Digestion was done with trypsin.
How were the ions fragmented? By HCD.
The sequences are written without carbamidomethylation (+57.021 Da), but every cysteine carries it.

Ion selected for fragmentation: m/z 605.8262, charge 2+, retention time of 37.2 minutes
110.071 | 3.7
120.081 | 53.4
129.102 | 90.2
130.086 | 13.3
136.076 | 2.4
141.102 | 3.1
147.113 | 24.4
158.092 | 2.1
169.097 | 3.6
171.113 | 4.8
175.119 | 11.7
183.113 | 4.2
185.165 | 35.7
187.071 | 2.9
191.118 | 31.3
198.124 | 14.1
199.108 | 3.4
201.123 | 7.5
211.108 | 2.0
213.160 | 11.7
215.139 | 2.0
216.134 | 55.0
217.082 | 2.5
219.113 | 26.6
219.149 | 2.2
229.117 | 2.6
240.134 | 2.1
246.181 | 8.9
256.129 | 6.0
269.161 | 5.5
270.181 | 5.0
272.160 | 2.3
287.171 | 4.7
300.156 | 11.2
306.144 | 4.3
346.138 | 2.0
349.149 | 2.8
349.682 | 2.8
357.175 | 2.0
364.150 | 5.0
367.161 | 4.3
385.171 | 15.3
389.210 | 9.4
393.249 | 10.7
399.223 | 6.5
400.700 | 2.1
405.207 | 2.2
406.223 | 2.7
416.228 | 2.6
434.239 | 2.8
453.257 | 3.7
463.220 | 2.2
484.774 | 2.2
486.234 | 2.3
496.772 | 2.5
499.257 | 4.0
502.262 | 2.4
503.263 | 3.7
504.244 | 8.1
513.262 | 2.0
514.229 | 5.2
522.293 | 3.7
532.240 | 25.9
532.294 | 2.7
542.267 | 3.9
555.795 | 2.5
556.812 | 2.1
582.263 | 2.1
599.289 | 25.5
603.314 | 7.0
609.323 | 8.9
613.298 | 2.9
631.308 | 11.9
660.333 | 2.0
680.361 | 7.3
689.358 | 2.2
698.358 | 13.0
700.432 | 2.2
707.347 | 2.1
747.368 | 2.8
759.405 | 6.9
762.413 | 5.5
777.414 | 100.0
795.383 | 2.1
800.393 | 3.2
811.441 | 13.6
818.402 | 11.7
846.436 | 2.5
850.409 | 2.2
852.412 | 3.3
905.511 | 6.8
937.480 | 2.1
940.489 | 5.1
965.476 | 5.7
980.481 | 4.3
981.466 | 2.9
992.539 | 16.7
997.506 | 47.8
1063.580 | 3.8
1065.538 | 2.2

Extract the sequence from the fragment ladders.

For the precursor at m/z 605.8262 in charge state 2+, the neutral mass is 1209.638 Da.

The y-ion series, read from the C-terminus, with a start of 19.018 (water plus a proton):
y1 147.113: +128.095 = K
y2 246.181: +99.068 = V
y3 393.249: +147.068 = F
y4 522.293: +129.044 = E
y5 609.323: +87.030 = S
y6 680.361: +71.038 = A
y7 777.414: +97.053 = P
y8 905.511: +128.097 = K
y9 992.539: +87.028 = S
y10 1063.580: +71.041 = A
Delta (MH+ - last y): 147.07 = F

b ions: N-terminus first, starting mass one proton (1.007):
b2 219.113: +218.106 = tentatively A + F, order unknown
b3 306.144: +87.031 = S
b4 434.239: +128.095 = K
b ion 689.358: +255.119 = residues not identified by this step
b ion 818.402: +129.044 = E
b ion 965.476: +147.074 = F
From the final b ion to the whole peptide (MH+ minus water): 227.16 = tentatively K + V, order unknown

FASKPASEFVK is the matched peptide, and its calculated mass is 1209.639 Da.

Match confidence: very strong, 99%
Peaks accounted for:
120.081 → F immonium
129.102 → y1-18
130.086 → y1-17
147.113 → y1
191.118 → a2
219.113 → b2
246.181 → y2
256.129 → internal-PAS
269.161 → internal-ASK-18
287.171 → internal-ASK
306.144 → b3
346.138 → internal-SEF-18
364.150 → internal-SEF
385.171 → internal-PASE
389.210 → y7^2
393.249 → y3
400.700 → b8-18^2
416.228 → b4-18
434.239 → b4
453.257 → y8^2
463.220 → internal-SEFV
496.772 → y9^2
522.293 → y4
532.240 → internal-PASEF
532.294 → y10^2
609.323 → y5
631.308 → internal-PASEFV
680.361 → y6
689.358 → b7
759.405 → y7-18
777.414 → y7
800.393 → b8-18
818.402 → b8
905.511 → y8
937.480 → a9
965.476 → b9
992.539 → y9
1063.580 → y10